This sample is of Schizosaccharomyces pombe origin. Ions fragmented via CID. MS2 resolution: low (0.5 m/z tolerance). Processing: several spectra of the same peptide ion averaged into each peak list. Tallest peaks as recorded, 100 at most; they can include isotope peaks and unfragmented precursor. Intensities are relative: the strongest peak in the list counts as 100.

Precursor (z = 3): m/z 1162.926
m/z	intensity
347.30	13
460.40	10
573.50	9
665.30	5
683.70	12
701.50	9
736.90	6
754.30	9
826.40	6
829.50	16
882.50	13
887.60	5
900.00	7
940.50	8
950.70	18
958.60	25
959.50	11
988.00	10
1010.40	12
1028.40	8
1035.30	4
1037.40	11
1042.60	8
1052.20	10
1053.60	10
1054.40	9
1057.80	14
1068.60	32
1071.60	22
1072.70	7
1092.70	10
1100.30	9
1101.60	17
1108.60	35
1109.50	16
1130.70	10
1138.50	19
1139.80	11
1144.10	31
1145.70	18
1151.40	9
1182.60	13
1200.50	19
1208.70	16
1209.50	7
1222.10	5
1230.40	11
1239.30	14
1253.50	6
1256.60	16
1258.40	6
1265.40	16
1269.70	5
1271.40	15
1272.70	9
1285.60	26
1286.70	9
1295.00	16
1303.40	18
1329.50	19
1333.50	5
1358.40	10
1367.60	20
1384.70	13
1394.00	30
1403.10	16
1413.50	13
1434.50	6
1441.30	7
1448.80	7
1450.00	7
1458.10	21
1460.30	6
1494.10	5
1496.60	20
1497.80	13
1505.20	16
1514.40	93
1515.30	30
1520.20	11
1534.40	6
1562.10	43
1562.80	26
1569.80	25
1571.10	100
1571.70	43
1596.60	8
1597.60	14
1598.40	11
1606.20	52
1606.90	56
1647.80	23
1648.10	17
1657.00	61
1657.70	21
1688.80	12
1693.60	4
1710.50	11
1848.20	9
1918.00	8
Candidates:
1. IAQEQLAQQQFQM[+15.9949]QTQGQLAELEQQLLATR [99%]
Explained intensity: 55%; From protein: Endocytosis protein end4 (end4, Q9P6L5); Residues: 406-435
Annotated peaks:
| m/z | ion |
|---|---|
| 347.30 | y3 |
| 701.50 | y6 |
| 829.50 | y7 |
| 958.60 | y8 |
| 1071.60 | y9 |
| 1200.50 | y10 |
| 1384.70 | y12 |
| 1569.80 | y14 |
| 900.00 | y16 2+ |
| 1037.40 | y18 2+ |
| 1101.60 | y19 2+ |
| 1239.30 | y21 2+ |
| 1303.40 | y22 2+ |
| 1367.60 | y23 2+ |
| 1403.10 | y24 2+ |
| 754.30 | b7 |
| 882.50 | b8 |
| 1010.40 | b9 |
| 1138.50 | b10 |
| 1285.60 | b11 |
| 1688.80 | b14 |
| 1918.00 | b16 |
| 988.00 | b17 2+ |
| 1052.20 | b18 2+ |
| 1108.60 | b19 2+ |
| 1144.10 | b20 2+ |
| 1208.70 | b21 2+ |
| 1265.40 | b22 2+ |
| 1329.50 | b23 2+ |
| 1394.00 | b24 2+ |
| 1514.40 | b26 2+ |
| 1571.10 | b27 2+ |
| 1606.20 | b28 2+ |
| 1657.00 | b29 2+ |
| 940.50 | y8-H2O |
| 1053.60 | y9-H2O |
| 1182.60 | y10-H2O |
| 1092.70 | y19-H2O 2+ |
| 665.30 | b6-H2O |
| 1448.80 | b25-H2O 2+ |
| 1505.20 | b26-H2O 2+ |
| 1647.80 | b29-H2O 2+ |
| 1072.70 | y9 isotope |
| 1286.70 | b11 isotope |